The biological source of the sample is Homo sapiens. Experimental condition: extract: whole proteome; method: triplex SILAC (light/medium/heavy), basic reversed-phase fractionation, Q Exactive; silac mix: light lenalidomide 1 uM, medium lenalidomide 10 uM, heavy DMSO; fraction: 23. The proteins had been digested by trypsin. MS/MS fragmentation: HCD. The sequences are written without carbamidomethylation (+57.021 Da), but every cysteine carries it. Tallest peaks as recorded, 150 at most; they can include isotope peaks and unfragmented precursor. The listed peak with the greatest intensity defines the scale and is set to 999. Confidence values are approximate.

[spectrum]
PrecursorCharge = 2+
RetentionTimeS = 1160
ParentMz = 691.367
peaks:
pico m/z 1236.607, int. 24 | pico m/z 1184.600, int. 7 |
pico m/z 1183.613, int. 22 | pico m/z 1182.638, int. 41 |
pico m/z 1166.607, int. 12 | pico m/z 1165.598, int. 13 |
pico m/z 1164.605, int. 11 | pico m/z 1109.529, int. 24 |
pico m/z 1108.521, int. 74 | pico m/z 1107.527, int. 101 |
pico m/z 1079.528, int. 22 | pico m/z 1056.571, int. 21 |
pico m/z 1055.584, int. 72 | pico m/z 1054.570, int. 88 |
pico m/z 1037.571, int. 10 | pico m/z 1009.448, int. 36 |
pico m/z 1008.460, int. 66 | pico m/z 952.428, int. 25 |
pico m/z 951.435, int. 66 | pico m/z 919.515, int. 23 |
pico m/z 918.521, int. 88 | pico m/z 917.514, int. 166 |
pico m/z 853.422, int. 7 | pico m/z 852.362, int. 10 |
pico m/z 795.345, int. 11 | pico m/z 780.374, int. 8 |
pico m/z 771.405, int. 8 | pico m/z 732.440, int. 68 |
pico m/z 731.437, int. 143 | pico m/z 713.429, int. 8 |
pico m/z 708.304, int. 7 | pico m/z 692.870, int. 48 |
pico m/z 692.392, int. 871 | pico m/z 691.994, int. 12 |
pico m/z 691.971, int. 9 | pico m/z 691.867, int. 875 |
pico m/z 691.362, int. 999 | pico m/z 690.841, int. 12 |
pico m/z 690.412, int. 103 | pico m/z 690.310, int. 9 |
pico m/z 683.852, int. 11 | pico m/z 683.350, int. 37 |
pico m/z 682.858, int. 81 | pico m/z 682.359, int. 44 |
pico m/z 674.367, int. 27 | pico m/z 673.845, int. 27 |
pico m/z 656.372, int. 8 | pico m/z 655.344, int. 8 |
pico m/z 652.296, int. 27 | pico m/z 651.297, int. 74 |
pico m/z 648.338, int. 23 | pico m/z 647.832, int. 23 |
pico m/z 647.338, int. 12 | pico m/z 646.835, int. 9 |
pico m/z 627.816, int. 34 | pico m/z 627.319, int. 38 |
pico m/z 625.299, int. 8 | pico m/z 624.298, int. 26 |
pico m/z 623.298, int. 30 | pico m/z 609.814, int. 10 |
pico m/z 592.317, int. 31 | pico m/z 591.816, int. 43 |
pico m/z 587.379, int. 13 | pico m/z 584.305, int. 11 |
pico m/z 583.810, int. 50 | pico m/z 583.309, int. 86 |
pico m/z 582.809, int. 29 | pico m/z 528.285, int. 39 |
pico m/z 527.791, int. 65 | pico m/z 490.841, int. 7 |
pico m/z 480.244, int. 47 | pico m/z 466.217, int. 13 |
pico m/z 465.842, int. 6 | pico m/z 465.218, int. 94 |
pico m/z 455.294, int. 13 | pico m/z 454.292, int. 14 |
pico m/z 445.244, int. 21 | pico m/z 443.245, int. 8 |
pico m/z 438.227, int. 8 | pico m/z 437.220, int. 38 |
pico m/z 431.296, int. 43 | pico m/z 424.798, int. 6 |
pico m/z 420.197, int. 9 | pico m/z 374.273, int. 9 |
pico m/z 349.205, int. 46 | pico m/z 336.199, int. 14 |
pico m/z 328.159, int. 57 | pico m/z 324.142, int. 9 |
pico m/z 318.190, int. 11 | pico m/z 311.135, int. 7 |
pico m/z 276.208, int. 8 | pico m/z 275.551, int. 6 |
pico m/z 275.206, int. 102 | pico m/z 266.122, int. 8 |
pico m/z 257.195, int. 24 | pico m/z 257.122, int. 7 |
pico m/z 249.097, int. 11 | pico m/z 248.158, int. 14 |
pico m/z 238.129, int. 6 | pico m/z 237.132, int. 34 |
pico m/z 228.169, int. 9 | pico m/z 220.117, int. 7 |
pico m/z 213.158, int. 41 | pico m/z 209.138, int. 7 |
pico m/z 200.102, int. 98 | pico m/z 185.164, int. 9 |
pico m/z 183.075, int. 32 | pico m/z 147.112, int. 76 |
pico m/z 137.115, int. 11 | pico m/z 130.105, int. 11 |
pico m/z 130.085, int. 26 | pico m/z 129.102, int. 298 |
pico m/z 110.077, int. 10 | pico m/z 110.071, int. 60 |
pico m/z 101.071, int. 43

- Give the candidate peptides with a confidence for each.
  AQQHWGSGVGVKK [99%]

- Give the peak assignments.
  p++ = 691.362; p++ M+1 = 691.867; y1-H2O+ = 129.102; y9+ = 917.514; y8+ = 731.437; y2+ = 275.206; b11+ = 1107.527; b2+ = 200.102; b4+ = 465.218; y10+ = 1054.570; y9+ M+1 = 918.521; y11-NH3++ = 583.309; p-NH3++ = 682.858; y1+ = 147.112; b5+ = 651.297; b11+ M+1 = 1108.521; y8+ M+1 = 732.440; b10+ = 1008.460; b9+ = 951.435; y10++ = 527.791; imm(H) = 110.071; b3+ = 328.159; y11-NH3++ M+1 = 583.810; p-H2O++ = 682.359; imm(Q) = 101.071; y4+ = 431.296; y11++ = 591.816; y11+ = 1182.638; a4+ = 437.220; b2-NH3+ = 183.075; y11++ M+1 = 592.317; a5+ = 623.298; y11-H2O++ = 582.809; b5+ M+1 = 652.296; y1-NH3+ = 130.085; b11+ M+2 = 1109.529; y2-H2O+ = 257.195; a11+ = 1079.528; y11-NH3+ = 1165.598; b4+ M+1 = 466.217; y6+ = 587.379; y12-NH3++ = 647.338; y11-NH3+ M+1 = 1166.607; y11-H2O+ = 1164.605; b7+ = 795.345; y1-H2O+ M+1 = 130.105; b8+ = 852.362; internal-VK = 228.169; y12-H2O++ = 646.835; y3+ = 374.273; internal-HW = 324.142; y2+ M+1 = 276.208; internal-QH = 266.122; y8-H2O+ = 713.429; a4+ M+1 = 438.227; b3-NH3+ = 311.135; internal-QQ = 257.122; internal-QH-CO = 238.129